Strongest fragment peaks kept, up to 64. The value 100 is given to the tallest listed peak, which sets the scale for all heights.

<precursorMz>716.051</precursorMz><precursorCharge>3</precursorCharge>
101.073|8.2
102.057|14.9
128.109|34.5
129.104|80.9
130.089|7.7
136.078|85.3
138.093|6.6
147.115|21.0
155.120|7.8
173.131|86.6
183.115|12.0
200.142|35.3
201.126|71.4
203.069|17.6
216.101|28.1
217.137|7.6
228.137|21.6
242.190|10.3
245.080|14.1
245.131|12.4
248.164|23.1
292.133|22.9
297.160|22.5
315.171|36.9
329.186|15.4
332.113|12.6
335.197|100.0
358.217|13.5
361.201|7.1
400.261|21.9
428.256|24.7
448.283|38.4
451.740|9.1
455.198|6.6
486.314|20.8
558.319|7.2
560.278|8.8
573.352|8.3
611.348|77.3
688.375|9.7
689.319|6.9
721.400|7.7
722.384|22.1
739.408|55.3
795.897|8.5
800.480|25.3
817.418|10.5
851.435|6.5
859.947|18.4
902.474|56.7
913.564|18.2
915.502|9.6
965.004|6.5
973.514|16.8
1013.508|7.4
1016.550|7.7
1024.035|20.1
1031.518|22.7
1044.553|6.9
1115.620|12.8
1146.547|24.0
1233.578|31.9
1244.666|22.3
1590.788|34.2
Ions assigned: y1 +K at 147.115, y2 +T at 248.164, y3 +S at 335.197, y4 +I at 448.283, y5 +Y at 611.348, y6 +Q at 739.408, y7 +Y at 902.474, y7^2+ at 451.740, y8 +E at 1031.518, y9 +D at 1146.547, y10 +S at 1233.578, y13 +PFL at 1590.788, y13^2+ at 795.897, y14^2+ +K at 859.947, y16^2+ +NI at 973.514, y17^2+ +T at 1024.035, b2 +VT at 201.126, b3 +N at 315.171, b4 +I at 428.256, b7 +KPF at 800.480, b8 +L at 913.564, b10 +SD at 1115.620, b10^2+ at 558.319, b11 +E at 1244.666, y1-H2O at 129.104, y1-NH3 at 130.089, y6-H2O at 721.400, y6-NH3 at 722.384, y6-H2O^2+ at 361.201, y8-H2O at 1013.508, y14-NH3^2+ at 851.435, y16-NH3^2+ at 965.004, b2-H2O at 183.115, b3-H2O at 297.160, a2 at 173.131, a4 at 400.261, internal-NI-CO at 200.142, internal-SD at 203.069, internal-TN at 216.101, internal-PF-CO at 217.137, internal-NI at 228.137, internal-IK at 242.190, internal-DE at 245.080, internal-PF at 245.131, internal-YQ at 292.133, internal-TNI at 329.186, internal-SDE at 332.113, internal-PFL at 358.217, internal-YQY at 455.198, internal-IKPF at 486.314, internal-PFLSD at 560.278, internal-PFLSDE at 689.319, imm(Q) at 101.073, imm(E) at 102.057, imm(Y) at 136.078
Ranking:
1. VTNIKPFLSDEYQYISTK, 99%
Calculated mass: 2145.0994 Da
Explained intensity: 93%
Cleavages seen: 16 of 17
Observed mass: 2145.131 Da
Order taken from the database: P6-F7

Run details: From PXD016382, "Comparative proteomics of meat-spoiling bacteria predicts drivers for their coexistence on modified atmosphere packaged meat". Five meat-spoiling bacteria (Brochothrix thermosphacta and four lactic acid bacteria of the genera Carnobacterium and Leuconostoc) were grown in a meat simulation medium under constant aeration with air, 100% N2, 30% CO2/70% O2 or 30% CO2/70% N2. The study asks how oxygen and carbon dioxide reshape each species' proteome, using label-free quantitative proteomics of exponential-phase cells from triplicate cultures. Recorded for this sample: material: bacterial cells; medium: meat simulation medium; time: exponential growth phase. Peptides were produced with trypsin as the protease. Acquisition: HCD on Q Exactive HF-X.